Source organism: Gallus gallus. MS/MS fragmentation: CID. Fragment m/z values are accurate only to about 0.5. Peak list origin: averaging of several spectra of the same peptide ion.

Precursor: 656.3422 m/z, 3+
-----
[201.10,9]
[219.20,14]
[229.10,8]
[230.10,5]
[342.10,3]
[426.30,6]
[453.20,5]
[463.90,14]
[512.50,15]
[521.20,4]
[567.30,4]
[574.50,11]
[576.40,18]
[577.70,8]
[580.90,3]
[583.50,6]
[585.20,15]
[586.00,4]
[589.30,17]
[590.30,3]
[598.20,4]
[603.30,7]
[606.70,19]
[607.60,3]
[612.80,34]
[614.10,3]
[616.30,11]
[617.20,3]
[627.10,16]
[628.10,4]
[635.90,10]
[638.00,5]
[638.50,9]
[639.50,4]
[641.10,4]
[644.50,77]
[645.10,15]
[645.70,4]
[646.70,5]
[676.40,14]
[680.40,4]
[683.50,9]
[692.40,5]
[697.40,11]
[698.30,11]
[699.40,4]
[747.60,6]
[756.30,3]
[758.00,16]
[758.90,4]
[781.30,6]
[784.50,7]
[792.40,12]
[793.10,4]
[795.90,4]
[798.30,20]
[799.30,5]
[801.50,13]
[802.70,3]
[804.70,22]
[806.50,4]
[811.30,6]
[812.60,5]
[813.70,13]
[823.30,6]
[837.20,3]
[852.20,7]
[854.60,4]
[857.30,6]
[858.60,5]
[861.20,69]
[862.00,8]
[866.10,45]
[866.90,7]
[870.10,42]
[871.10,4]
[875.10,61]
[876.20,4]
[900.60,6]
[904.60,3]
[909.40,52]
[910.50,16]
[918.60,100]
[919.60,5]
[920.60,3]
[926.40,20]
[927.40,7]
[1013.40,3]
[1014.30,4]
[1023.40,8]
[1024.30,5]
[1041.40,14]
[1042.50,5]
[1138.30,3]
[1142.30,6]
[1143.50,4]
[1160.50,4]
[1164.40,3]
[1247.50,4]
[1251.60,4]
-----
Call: DILNQITKPNDVYSFSL
Assignment confidence: 0.99
Protein's organism: Gallus gallus; Order taken from the database: D1-I2, N10-V12
Labelled peaks: y2 219.20; y4 453.20; y5 616.30; y9 1041.40; y10 2+ 585.20; y11 2+ 635.90; y12 2+ 692.40; y13 2+ 756.30; y14 2+ 813.70; y15 2+ 870.10; b2 229.10; b3 342.10; b6 697.40; b7 798.30; b8 2+ 463.90; b9 2+ 512.50; b12 2+ 676.40; b13 2+ 758.00; b14 2+ 801.50; b15 2+ 875.10; b16 2+ 918.60; y5-H2O 598.20; y10-H2O 2+ 576.40; y12-H2O 2+ 683.50; b14-H2O 2+ 792.40; b15-H2O 2+ 866.10; b16-H2O 2+ 909.40; a2 or y2-H2O 201.10; b8 or y16 2+ 926.40; y5 iso1 617.20; b7 iso1 799.30; y9 iso1 1042.50